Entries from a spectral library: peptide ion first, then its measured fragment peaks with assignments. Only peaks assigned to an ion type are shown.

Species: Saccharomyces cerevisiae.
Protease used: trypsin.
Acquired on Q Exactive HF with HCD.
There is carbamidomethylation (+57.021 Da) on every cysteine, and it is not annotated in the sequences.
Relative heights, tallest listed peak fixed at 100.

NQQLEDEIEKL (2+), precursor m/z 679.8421
226.082 74 b2-NH3
243.109 100 b2
260.197 76 y2
354.144 25 b3-NH3
358.162 21 internal-LED
371.170 59 b3
371.230 27 y3-H2O
374.121 20 internal-EDE
389.238 39 y3
487.204 36 internal-LEDE
502.324 21 y4
631.369 22 y5
746.393 52 y6
875.436 87 y7
988.518 99 y8
1098.571 30 y9-H2O
1099.557 55 y9-NH3
1116.576 52 y9
Probability correct: 0.99

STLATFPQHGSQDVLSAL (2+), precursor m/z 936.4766
110.072 50 H immonium
120.081 88 F immonium
132.102 27 y1
203.139 41 y2
284.161 100 b3-H2O
302.174 46 b3
373.214 28 b4
456.246 47 b5-H2O
603.315 43 b6-H2O
676.818 34 b13-H2O^2
685.823 41 b13^2
1026.525 27 y10
1251.639 51 y12
1353.618 28 b13-NH3
1370.638 66 b13
1469.711 55 b14
1582.796 31 b15
Probability correct: 0.99

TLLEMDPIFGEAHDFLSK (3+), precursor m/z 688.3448
120.081 15 F immonium
129.102 7 y1-H2O
147.113 5 y1
183.149 16 internal-PI-CO
185.092 3 internal-DP-CO
187.144 100 a2
211.144 8 internal-PI
213.087 3 internal-DP
215.139 60 b2
234.145 9 y2
243.134 24 internal-LE
326.171 6 internal-DPI
328.224 5 b3
344.128 3 internal-MDP
489.201 6 internal-LEMD
494.299 5 y4
575.781 7 y10^2
609.329 6 y5
632.318 3 y11^2
680.849 40 y12^2
738.358 7 y13^2
746.382 7 y6
803.878 7 y14^2
817.421 10 y7
859.397 3 y15-H2O^2
868.404 6 y15^2
924.945 3 y16^2
946.457 5 y8
1003.485 32 y9
1150.555 42 y10
1263.643 5 y11
1360.692 24 y12
1475.708 5 y13
Probability correct: 0.99

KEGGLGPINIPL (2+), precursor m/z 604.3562
211.144 2 y2-H2O
229.154 100 y2
240.135 1 b2-H2O
320.177 3 b7^2
325.187 3 internal-PIN
342.239 1 y3
382.208 2 internal-GPIN
438.272 1 y4-H2O
485.272 5 b5
490.280 1 b10^2
542.293 9 b6
724.436 2 a8
752.433 8 b8
848.458 2 b9-H2O
849.450 6 b9-NH3
866.474 26 b9
951.563 11 a10
961.550 3 b10-H2O
962.536 5 b10-NH3
979.557 22 b10
Probability correct: 0.99